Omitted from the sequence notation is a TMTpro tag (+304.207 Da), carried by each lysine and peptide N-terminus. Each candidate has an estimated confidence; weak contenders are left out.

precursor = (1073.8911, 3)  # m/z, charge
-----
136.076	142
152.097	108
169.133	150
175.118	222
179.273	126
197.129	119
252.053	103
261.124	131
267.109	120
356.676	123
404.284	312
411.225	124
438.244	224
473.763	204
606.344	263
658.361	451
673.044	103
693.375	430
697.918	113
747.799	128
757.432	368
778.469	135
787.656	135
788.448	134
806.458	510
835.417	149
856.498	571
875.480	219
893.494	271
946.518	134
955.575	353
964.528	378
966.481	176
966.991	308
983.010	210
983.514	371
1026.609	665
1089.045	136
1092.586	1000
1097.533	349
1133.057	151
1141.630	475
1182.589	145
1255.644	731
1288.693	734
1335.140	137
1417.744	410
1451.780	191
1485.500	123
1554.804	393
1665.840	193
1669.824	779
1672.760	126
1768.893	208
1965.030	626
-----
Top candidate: VSDSISAQYPVVDHEFDAVVVGAGGAGLR - near certain, 99%
Mods: only the fixed ones
Chemical formula: C136[13C]7H224N36[15N]2O46
Monoisotopic mass: 3218.6532 Da
Precursor error: -0.6 ppm
Matched intensity: 87%
Backbone bonds with an ion: 20 of 28
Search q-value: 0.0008
Protein match: Succinate dehydrogenase [ubiquinone] flavoprotein subunit, mitochondrial (SDHA, P31040)
Precursor neutral mass: 3218.651 Da
Assignments: 175.118 y1+; 658.361 y8+; 757.432 y9+; 856.498 y10+; 955.575 y11+; 1026.609 y12+; 1141.630 y13+; 1288.693 y14+; 1417.744 y15+; 1554.804 y16+; 1669.824 y17+; 835.417 y17++; 1768.893 y18+; 1965.030 y20+; 983.010 y20++; 404.284 b1+; 606.344 b3+; 693.375 b4+; 806.458 b5+; 893.494 b6+; 964.528 b7+; 1092.586 b8+; 1255.644 b9+; 1451.780 b11+; 1665.840 b13+; 966.481 b15++; 1097.533 b17++; 1133.057 b18++; 1182.589 b19++; 788.448 b5-H2O+; 875.480 b6-H2O+; 946.518 b7-H2O+; 169.133 int PV-CO; 197.129 int PV; 261.124 int YP; 267.109 int HE; 411.225 int PVVD; 136.076 Y immonium; 966.991 b15++ M+1; 983.514 y20++ M+1

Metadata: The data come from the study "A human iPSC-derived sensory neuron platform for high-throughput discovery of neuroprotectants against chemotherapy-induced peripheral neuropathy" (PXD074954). Sample species: Homo sapiens. Recorded for this sample: run type: fraction series; extract: Fe-NTA phosphopeptide enrichment; fraction: 1. The protease used was trypsin. Peptides were fragmented with HCD and the spectra were recorded on Orbitrap Ascend.